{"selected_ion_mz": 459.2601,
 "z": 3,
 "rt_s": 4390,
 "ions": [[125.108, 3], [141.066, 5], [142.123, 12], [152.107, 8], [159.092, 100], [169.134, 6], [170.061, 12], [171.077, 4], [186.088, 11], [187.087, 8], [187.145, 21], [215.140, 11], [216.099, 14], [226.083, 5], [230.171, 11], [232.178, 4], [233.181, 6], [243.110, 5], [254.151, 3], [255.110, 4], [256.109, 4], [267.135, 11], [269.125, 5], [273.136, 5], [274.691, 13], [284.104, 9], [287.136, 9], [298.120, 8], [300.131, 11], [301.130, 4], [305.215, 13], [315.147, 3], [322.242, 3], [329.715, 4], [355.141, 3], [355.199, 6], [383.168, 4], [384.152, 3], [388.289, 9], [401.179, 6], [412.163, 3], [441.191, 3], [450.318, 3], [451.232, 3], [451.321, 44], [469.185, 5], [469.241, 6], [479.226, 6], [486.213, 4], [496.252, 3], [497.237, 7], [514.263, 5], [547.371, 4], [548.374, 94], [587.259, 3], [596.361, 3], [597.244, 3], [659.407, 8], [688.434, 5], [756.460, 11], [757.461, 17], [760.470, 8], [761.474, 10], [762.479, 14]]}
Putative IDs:
1. LTGGANWQPK[TMTpro] - tentative, 55%
2. none of these - tentative, 45%
Fragment ions:
159.092 → immonium W
548.374 → y2
451.321 → y1
187.145 → a2
216.099 → internal-TGG
305.215 → whole tag
274.691 → y2++
186.088 → internal-AN
215.140 → b2
300.131 → internal-GGAN
287.136 → internal-TGGA
659.407 → y3-NH3
497.237 → b6-NH3
243.110 → internal-GAN
273.136 → internal-NW-CO
514.263 → b6
301.130 → internal-NW
496.252 → b6-H2O
254.151 → b3-H2O
315.147 → internal-WQ

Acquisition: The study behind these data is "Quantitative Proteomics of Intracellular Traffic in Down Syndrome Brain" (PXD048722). This sample is of Mus musculus origin. The sample: strain: Ts65Dn x B6C3F1 offspring; material: cerebral cortex synaptic fraction; extract: Triton-insoluble synaptic fraction. Protease: trypsin. Data acquired on Orbitrap Fusion.